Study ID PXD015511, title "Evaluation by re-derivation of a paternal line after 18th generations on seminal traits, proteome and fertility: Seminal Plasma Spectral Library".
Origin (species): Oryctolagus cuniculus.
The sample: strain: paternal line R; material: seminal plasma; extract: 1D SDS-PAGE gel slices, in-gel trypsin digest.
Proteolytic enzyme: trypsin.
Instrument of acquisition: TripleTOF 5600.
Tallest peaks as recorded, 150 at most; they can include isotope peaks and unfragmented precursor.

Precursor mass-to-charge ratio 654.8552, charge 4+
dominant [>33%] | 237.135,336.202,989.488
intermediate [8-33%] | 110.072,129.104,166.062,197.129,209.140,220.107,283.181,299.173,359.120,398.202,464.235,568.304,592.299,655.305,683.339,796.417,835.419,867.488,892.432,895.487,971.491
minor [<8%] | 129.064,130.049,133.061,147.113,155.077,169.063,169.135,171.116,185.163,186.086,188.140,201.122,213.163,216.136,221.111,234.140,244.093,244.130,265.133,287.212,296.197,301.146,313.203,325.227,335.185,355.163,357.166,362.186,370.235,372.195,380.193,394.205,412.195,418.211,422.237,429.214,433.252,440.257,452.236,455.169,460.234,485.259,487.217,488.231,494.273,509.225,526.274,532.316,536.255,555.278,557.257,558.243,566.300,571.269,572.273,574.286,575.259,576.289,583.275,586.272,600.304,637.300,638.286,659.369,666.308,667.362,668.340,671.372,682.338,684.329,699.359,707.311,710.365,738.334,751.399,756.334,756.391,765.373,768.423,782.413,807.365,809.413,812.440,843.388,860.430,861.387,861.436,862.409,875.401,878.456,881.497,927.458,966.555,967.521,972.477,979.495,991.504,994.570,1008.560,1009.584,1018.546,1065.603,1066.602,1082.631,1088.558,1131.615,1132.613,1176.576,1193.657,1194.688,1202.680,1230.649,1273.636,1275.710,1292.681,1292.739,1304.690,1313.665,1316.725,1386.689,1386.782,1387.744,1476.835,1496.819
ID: VHVPVKDQDLVLGQVPGKDQETSK
Estimated confidence: 99%
Could also be: none found
Mods: none
Theoretical neutral mass: 2615.3919 Da
Error: -0.1 ppm
Measured neutral mass: 2615.392 Da
Residues the ladder does not order: V1-H2, K6-D9, V11-L12, G13-Q14, E21-S23
Annotated peaks:
110.07,H immonium
129.10,y1-H2O
147.11,y1
169.14,internal-VP-CO
186.09,internal-GQ
197.13,internal-VP
209.14,a2
216.14,y2-H2O
237.14,b2
244.09,internal-DQ
244.13,internal-KD
296.20,internal-VPV
299.17,internal-LGQ
336.20,b3
359.12,internal-DQD
398.20,internal-PGKD
418.21,y7^2
433.25,b4
464.24,y4
487.22,internal-KDQD
532.32,b5
566.30,b10^2
568.30,internal-PVKDQ
574.29,y5-H2O
575.26,y5-NH3
592.30,y5
600.30,y11-NH3^2
655.31,internal-PGKDQE
683.34,internal-PVKDQD
707.31,y6
835.42,y7
875.40,y8-NH3
892.43,y8
971.49,y9-H2O
972.48,y9-NH3
989.49,y9
1018.55,b9
1088.56,y10
1131.62,b10
1132.61,b10 13C
1273.64,y12